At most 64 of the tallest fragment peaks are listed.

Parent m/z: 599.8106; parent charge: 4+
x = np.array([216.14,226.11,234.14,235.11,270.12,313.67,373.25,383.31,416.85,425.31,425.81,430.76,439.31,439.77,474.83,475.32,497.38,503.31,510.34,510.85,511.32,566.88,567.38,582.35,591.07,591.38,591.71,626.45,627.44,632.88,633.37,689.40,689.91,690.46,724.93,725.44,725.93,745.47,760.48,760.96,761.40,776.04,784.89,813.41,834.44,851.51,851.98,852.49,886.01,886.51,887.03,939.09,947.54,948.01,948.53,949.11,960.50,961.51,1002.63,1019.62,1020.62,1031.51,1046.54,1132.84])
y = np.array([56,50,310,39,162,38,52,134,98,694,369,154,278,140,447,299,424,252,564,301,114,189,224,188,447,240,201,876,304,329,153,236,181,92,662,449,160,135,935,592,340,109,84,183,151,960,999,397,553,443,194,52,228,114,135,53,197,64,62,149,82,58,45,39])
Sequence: RIINEPT(-18.01)AAALAFGEDKNPGDSK
Chance of being right: 0.85
Modifications: dehydration on T7
Matched intensity: 46%
Organism: Acidithiobacillus caldus
Observed mass: 2395.213 Da
Interpreted peaks: y2-18 (216.14); y2 (234.14); b2 (270.12); b5^2+ (313.67); y7^2+ (373.25); b3 (383.31); b8^2+ (439.31); b9^2+ (474.83); b4 (497.38); y5 (503.31); b10^2+ (510.34); b11^2+ (566.88); y18^3+ (591.07); b5 (626.45); b5 isotope (627.44); y12^2+ (632.88); y13^2+ (689.40); y14^2+ (724.93); y7 (745.47); y15^2+ (760.48); y18^2+ (886.01); b18^2+ (947.54); b10-17 (1002.63); b10 (1019.62); b10 isotope (1020.62); y10 (1046.54); b11 (1132.84)

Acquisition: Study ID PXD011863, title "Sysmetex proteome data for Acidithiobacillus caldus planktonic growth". This sample is of Acidithiobacillus caldus origin. Recorded for this sample: material: planktonic cells. The proteins were cleaved with trypsin. The mass spectrometer was LTQ Orbitrap Elite. Fragment tolerance: 0.5 m/z.